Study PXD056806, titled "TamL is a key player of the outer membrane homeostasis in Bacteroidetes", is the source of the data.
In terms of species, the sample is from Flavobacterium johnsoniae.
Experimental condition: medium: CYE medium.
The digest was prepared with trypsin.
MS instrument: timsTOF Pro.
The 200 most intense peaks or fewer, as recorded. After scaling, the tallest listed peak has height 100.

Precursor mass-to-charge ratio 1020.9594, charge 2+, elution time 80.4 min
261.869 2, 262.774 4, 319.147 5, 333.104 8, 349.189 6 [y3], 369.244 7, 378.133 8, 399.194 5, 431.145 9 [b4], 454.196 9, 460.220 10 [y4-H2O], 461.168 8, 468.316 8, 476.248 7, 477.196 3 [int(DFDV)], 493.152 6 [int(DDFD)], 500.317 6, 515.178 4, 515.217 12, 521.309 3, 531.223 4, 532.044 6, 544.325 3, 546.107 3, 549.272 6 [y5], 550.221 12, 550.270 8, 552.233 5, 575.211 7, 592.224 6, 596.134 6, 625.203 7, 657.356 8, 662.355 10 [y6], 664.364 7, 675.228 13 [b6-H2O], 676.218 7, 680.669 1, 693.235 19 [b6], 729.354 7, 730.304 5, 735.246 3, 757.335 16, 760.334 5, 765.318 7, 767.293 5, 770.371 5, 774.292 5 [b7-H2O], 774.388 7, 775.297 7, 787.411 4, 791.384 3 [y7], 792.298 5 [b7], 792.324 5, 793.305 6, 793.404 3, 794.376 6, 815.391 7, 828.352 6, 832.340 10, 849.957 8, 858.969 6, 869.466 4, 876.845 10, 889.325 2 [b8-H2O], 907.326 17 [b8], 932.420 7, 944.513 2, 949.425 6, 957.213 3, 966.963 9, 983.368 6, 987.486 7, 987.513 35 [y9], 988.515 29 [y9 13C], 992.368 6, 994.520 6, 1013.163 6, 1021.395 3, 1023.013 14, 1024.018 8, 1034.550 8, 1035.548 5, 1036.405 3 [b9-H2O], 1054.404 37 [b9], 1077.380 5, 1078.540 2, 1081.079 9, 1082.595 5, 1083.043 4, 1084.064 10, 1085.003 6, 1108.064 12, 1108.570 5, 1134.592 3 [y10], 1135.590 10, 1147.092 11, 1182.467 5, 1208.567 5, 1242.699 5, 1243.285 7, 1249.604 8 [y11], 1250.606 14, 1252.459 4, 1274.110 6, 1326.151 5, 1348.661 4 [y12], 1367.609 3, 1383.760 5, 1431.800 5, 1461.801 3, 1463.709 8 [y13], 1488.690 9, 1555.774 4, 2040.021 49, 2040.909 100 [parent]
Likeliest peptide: AEDDFDVDFPVEIAEMAK
Posterior probability: 99%
Mass error: +0.4 ppm | Matched intensity: 35% | Bond coverage: 10 of 17 | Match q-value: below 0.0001 | Organism: Flavobacterium johnsoniae | Observed mass: 2039.904 Da | Stretches of unproven order: A1-D4, P10-V11, A14-E15, M16-K18